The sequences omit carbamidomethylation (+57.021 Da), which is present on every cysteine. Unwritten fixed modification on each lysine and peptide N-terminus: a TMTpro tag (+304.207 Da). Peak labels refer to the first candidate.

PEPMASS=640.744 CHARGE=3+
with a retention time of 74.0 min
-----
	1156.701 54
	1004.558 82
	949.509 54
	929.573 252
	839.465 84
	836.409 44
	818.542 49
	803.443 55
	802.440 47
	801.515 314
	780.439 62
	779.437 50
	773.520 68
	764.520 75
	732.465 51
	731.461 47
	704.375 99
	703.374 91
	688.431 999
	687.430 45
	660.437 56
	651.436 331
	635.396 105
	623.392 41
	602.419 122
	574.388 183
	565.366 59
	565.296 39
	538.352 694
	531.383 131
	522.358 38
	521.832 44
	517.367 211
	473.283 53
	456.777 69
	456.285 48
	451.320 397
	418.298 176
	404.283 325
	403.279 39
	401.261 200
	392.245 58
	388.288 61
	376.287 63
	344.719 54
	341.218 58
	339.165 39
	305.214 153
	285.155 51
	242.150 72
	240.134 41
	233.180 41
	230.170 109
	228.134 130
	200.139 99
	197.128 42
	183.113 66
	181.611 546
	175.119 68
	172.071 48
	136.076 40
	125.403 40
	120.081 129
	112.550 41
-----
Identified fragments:
  451.32 y1
  538.35 y2
  651.44 y3
  764.52 y4
  404.28 b1
  517.37 b2
  574.39 b3
  688.43 b4
  801.52 b5
  929.57 b6
  1156.70 b8
  376.29 a1
  660.44 a4
  773.52 a5
  172.07 int GN
  200.14 int NL-CO
  228.13 int NL
  242.15 int LQ
  285.16 int LGN
  341.22 int LNL
  305.21 intact tag
Peptide matches:
  VLGNLQLNLLSK [0.99]
Modifications: only the fixed ones
Calculated monoisotopic mass: 1919.2065 Da
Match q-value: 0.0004
Protein: Exocyst complex component 7 (EXOC7, Q9UPT5)
Organism: Homo sapiens
Observed mass: 1919.210 Da
Residues whose order the peaks leave open: L7-N8
Probably co-isolated: LLAESADLVTELQGR, charge 3, m/z 640.37; its peaks: y1 175.12, y4 473.28, b2 531.38, b3 602.42, y6 703.37, b4 731.46, y7 802.44, b7 1004.56

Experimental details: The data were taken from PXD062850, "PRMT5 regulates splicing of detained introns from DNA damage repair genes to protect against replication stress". The sample derives from Homo sapiens. Experimental condition: material: Merkel cell carcinoma cells. The protease here was trypsin. Spectra were recorded on Orbitrap Eclipse using HCD fragmentation.